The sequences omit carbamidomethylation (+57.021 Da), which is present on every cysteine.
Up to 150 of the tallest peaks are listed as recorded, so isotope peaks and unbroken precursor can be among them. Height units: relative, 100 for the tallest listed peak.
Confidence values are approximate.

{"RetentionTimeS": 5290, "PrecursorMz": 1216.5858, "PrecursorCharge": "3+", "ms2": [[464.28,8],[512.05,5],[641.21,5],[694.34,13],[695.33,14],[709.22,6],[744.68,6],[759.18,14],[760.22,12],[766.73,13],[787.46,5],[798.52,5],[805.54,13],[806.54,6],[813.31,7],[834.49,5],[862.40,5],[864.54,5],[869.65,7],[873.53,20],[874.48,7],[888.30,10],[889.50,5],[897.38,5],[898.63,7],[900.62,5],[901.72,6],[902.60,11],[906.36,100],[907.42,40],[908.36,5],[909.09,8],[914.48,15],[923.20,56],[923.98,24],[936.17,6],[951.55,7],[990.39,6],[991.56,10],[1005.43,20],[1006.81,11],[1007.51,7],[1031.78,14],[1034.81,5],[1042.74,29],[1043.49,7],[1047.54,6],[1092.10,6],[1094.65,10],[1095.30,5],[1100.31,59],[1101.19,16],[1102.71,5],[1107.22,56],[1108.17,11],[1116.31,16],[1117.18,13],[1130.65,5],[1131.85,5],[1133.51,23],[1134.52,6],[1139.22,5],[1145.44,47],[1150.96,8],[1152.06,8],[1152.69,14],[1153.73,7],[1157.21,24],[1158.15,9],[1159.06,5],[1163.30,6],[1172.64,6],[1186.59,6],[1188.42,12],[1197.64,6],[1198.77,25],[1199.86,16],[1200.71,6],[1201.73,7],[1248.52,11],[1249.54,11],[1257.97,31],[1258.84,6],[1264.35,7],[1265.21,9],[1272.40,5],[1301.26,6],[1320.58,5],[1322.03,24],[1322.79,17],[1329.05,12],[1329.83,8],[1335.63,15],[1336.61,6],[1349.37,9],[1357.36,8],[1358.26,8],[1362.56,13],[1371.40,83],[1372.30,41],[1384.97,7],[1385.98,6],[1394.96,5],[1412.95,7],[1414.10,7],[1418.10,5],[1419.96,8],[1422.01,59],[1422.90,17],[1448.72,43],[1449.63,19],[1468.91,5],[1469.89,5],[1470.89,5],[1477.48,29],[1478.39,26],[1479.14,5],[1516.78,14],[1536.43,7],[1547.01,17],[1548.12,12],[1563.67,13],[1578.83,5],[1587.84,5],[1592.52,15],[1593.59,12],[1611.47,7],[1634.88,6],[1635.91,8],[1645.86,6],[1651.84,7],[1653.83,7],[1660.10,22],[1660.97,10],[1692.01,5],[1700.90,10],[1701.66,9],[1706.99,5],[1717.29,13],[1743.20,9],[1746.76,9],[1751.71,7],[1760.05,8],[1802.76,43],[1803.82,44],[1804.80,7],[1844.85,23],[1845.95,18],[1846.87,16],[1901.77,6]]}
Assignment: TLNPEHLGQ(deam)GGVQREEVPAADLSDQVPDTESETK 55%; or TLN(deam)PEHLGQGGVQREEVPAADLSDQVPDTESETK 30%; or TLNPEHLGQGGVQ(deam)REEVPAADLSDQVPDTESETK 10%
The peaks do not settle the modification site.
Species: Bos taurus
Peak labels (top candidate):
| m/z | ion |
|---|---|
| 464.28 | y4 |
| 694.34 | y6 |
| 906.36 | y8 |
| 1005.43 | y9 |
| 1133.51 | y10 |
| 1248.52 | y11 |
| 1335.63 | y12 |
| 1448.72 | y13 |
| 1563.67 | y14 |
| 1802.76 | y17 |
| 1901.77 | y18 |
| 951.55 | y18++ |
| 1329.05 | y25++ |
| 1422.01 | y27++ |
| 1660.10 | y31++ |
| 1107.22 | y31+++ |
| 1717.29 | y32++ |
| 1145.44 | y32+++ |
| 862.40 | b8 |
| 991.56 | b9 |
| 1746.76 | b16 |
| 923.20 | b17++ |
| 1100.31 | b21++ |
| 1157.21 | b22++ |
| 1257.97 | b24++ |
| 1322.03 | b25++ |
| 1371.40 | b26++ |
| 1700.90 | b32++ |
| 787.46 | b7-H2O |
| 1186.59 | b12-H2O |
| 914.48 | b17-H2O++ |
| 907.42 | y8 M+1 |
| 1134.52 | y10 M+1 |
| 1336.61 | y12 M+1 |
| 1449.63 | y13 M+1 |
| 1803.82 | y17 M+1 |

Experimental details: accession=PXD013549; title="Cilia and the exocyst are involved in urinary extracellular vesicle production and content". Species of origin: Canis lupus familiaris. Conditions of this sample: strain: MDCK; material: extracellular vesicles from conditioned medium; medium: MEM with 5% exosome-depleted FBS; extract: ultracentrifugation pellet, tryptic digest. Digestion of the proteins employed trypsin. Mass spectrometer used: LTQ Orbitrap Elite. Fragment m/z values are accurate only to about 0.5.